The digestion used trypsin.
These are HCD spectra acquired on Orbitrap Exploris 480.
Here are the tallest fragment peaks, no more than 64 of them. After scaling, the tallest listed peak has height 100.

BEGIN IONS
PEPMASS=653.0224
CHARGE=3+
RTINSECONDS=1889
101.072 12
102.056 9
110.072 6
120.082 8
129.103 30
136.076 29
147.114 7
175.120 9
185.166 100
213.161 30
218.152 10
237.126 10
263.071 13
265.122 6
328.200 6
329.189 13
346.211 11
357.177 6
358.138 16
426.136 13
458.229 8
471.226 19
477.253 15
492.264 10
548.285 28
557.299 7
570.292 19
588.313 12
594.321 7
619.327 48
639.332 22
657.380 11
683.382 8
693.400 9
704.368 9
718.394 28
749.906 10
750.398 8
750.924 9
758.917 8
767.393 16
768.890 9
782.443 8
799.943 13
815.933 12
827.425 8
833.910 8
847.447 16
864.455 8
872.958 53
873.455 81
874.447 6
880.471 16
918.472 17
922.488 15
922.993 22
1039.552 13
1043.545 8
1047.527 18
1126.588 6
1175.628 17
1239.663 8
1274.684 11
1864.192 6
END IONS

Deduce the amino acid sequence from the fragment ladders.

From precursor m/z 653.0224 and charge 3+, the neutral mass comes to 1956.045 Da.

y series read C-terminus first; origin at water plus a proton (19.018):
y1 147.114: +128.096 = K
y2 218.152: +71.038 = A
y3 346.211: +128.059 = Q
y4 477.253: +131.042 = M
y5 548.285: +71.032 = A
y6 619.327: +71.042 = A
y7 718.394: +99.067 = V
y8 847.447: +129.053 = E
y9 918.472: +71.025 = A
y10 1047.527: +129.055 = E
y11 1175.628: +128.101 = K
y12 1274.684: +99.056 = V
From the end of the y ladder to the whole peptide (MH+): 682.37 = a gap, not read here

b ions: N-terminus first, starting mass one proton (1.007):
b2 213.161: +212.154 = maybe L/I + V; order not shown
b 570.292: +357.131 = a gap, not read here
b 683.382: +113.090 = L/I
b 782.443: +99.061 = V
b 1239.663: +457.220 = a gap, not read here

So far the sequence reads <212.154><357.131>LVKEAEVAAMQAK, with masses in place of the unread parts. Read L as L or I.

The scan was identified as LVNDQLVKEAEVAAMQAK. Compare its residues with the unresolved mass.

Gap 212.154 -> LV (212.152)
Gap 357.131 -> NDQ (357.128)
Its calculated mass is 1956.035 Da, and the precursor gives 1956.045.

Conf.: 99%
Annotated peaks:
- imm. Q, 101.07
- imm. E, 102.06
- y1-H2O, 129.10
- y1, 147.11
- a2, 185.17
- b2, 213.16
- y2, 218.15
- y3-H2O, 328.20
- y3-NH3, 329.19
- y3, 346.21
- internal DQL, 357.18
- internal NDQ, 358.14
- internal KEAE, 458.23
- internal NDQL, 471.23
- y4, 477.25
- y5, 548.29
- b5, 570.29
- y11^2, 588.31
- y6, 619.33
- b6, 683.38
- y7, 718.39
- y14-NH3^2, 749.91
- b7, 782.44
- y15^2, 815.93
- y8, 847.45
- y16-NH3^2, 864.46
- y16^2, 872.96
- y16^2+i, 873.46
- y9, 918.47
- y17^2, 922.49
- y17^2+i, 922.99
- y10, 1047.53
- y11, 1175.63
- b11, 1239.66
- y12, 1274.68